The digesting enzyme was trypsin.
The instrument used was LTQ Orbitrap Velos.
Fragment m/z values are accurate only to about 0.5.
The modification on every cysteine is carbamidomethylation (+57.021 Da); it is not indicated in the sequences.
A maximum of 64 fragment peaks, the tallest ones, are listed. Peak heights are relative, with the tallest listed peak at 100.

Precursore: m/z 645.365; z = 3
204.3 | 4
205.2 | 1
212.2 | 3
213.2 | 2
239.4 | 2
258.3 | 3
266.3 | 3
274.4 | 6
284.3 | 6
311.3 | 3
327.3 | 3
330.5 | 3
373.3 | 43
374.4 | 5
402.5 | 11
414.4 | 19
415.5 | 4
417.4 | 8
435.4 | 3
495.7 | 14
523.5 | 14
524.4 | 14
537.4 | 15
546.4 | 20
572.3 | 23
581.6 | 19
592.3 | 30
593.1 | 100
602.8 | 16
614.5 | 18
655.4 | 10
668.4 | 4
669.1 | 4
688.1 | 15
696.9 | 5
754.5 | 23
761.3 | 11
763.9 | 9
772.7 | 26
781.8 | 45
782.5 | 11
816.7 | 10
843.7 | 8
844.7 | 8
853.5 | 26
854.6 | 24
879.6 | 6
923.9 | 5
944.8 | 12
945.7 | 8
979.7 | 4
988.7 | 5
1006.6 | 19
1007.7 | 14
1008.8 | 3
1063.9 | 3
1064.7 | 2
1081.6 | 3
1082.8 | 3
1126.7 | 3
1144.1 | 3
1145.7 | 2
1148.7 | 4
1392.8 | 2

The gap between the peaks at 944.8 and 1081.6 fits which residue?
Delta = 136.8; match: histidine (H) (residue mass 137.1).

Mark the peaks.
{"204.3": "y2 +GK", "414.4": "y4 +PI", "843.7": "y8", "944.8": "y9 +T", "1081.6": "y10 +H", "669.1": "y13(2+) +GVV", "781.8": "y15(2+) +PQ", "593.1": "y17(3+) +TD", "258.3": "b2 +RT", "373.3": "b3 +D", "655.4": "b6 +PQG", "754.5": "b7 +V", "853.5": "b8 +V", "495.7": "b9(2+) +H", "546.4": "b10(2+) +T", "1392.8": "b13 +STL", "761.3": "b14(2+) +K", "772.7": "y15-18(2+)", "537.4": "b10-18(2+)", "688.1": "b13-18(2+)", "374.4": "b3+i", "415.5": "y4+i", "945.7": "y9+i"}

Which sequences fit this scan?
#1 RTDPQGVVHTSTLKPIGK 99%

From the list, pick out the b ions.
b2, b3, b6, b7, b8, b9, b10, b13 and b14.